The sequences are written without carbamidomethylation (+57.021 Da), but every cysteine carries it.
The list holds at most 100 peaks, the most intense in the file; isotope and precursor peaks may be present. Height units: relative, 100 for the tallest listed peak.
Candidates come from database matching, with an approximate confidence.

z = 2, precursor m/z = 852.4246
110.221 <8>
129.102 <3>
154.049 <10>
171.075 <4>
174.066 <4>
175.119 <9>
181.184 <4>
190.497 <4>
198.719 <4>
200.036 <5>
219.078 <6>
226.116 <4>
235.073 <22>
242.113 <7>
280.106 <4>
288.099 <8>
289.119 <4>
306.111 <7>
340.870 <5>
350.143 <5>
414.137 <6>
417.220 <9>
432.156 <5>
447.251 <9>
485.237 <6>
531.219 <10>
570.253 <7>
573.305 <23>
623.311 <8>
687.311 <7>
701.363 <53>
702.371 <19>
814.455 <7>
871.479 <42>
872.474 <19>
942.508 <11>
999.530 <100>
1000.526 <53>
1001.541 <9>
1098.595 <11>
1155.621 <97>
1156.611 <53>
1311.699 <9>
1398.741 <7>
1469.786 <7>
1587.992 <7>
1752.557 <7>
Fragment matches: 175.119 y1, 417.220 y3, 573.305 y5, 701.363 y7, 814.455 y8, 871.479 y9, 942.508 y10, 999.530 y11, 1098.595 y12, 1155.621 y13, 1311.699 y15, 1398.741 y16, 1469.786 y17, 235.073 b2, 306.111 b3, 171.075 b2-CH4SO, 242.113 b3-CH4SO, 288.099 b3-H2O, 432.156 b5-H2O, 485.237 b6-CH4SO, 531.219 b6-H2O, 687.311 b8-H2O, 219.078 int(M(+15.99)A), 702.371 y7 iso1, 872.474 y9 iso1, 1000.526 y11 iso1
Best hit: SM(+15.99)ASGVGVGAGLGAGVNQR - confident
Modifications: oxidation on M2; Molecular formula: C68H118N24O25S; Precursor mass error: -4.4 ppm; Intensity explained: 76%; Precursor neutral mass: 1702.835 Da

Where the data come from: Species: Homo sapiens. Ions fragmented via HCD.